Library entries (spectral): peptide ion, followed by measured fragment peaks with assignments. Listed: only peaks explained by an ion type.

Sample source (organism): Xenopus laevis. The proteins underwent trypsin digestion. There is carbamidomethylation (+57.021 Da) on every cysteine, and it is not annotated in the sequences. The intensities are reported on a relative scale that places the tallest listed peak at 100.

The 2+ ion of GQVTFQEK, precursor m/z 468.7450
84.083 <11> = Imm-K-17
120.082 <8> = Imm-F
147.110 <14> = y1
169.065 <28> = b2-17
183.115 <19> = int(VT-18)
186.088 <100> = b2
201.123 <14> = int(VT)
249.117 <8> = int(TF)
258.108 <17> = int(QE)
258.148 <19> = y2-18
276.149 <17> = y2
285.151 <19> = b3
386.200 <19> = b4
387.198 <38> = y3-17
404.218 <24> = y3
506.222 <17> = int(TFQE)
516.239 <14> = b5-17
551.278 <40> = y4
652.328 <73> = y5
734.384 <6> = y6-17
751.404 <65> = y6
862.426 <14> = y7-17
Estimated probability: 99%

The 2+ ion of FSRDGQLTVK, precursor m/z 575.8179
84.083 <12> = Imm-K-17
86.099 <11> = Imm-L/I
120.079 <11> = Imm-F
129.100 <9> = y1-18
130.088 <7> = y1-17
147.113 <11> = y1
246.174 <9> = y2
347.228 <7> = y3
563.261 <5> = b5
567.305 <9> = precursor-17(2+)
691.327 <17> = b6
776.406 <12> = a7
804.396 <10> = b7
877.456 <16> = a8
887.436 <5> = b8-18
888.421 <8> = b8-17
905.447 <16> = b8
1004.539 <10> = b9
1150.628 <100> = precursor
Estimated probability: 99%

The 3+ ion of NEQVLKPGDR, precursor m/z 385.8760
84.080 <8> = Imm-K-17
175.117 <13> = y1
216.098 <8> = a2
355.129 <13> = b3-17
380.207 <15> = precursor-17(3+)
427.207 <9> = y4-17
444.221 <100> = y4
447.769 <12> = y8-18(2+)
456.760 <12> = y8(2+)
521.291 <22> = y9(2+)
572.324 <24> = y5
685.406 <19> = y6
695.382 <8> = b6-17
784.458 <30> = y7
809.443 <12> = b7
895.511 <32> = y8-17
912.558 <28> = y8
Estimated probability: 99%

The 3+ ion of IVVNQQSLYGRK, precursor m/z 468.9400
86.098 <16> = Imm-L/I
101.073 <2> = Imm-Q
185.167 <23> = a2
213.162 <22> = b2
243.107 <6> = int(NQ)
342.185 <2> = int(VNQ)
360.228 <3> = y3
481.763 <2> = y8-17(2+)
490.289 <3> = y8(2+)
523.296 <5> = y4
538.779 <2> = y9-17(2+)
547.294 <11> = y9(2+)
588.313 <4> = y10-17(2+)
636.395 <6> = y5
723.432 <8> = y6
751.395 <2> = b7-18
851.483 <8> = y7
961.541 <3> = y8-18
962.531 <2> = y8-17
979.544 <3> = y8
1093.607 <3> = y9
1192.661 <100> = y10
1274.709 <2> = y11-17
1291.723 <21> = y11
1404.823 <19> = precursor
Estimated probability: 99%

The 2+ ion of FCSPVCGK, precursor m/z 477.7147
84.085 <9> = Imm-K-17
120.082 <97> = Imm-F
129.103 <7> = y1-18
147.113 <6> = y1
186.125 <5> = y2-18
204.137 <14> = y2
218.059 <10> = int(CG)
220.076 <5> = int(CS-28)
248.070 <9> = int(CS)
266.154 <13> = int(SPV-18)
280.111 <17> = a2
284.159 <17> = int(SPV)
308.110 <26> = b2
315.164 <8> = y6-18(2+)
345.122 <5> = int(CSP)
347.140 <8> = y3-17
357.165 <15> = int(PVC)
364.168 <100> = y3
395.136 <9> = b3
463.252 <8> = y4
560.287 <8> = y5
629.317 <13> = y6-18
647.331 <77> = y6
807.364 <6> = y7
Estimated probability: 99%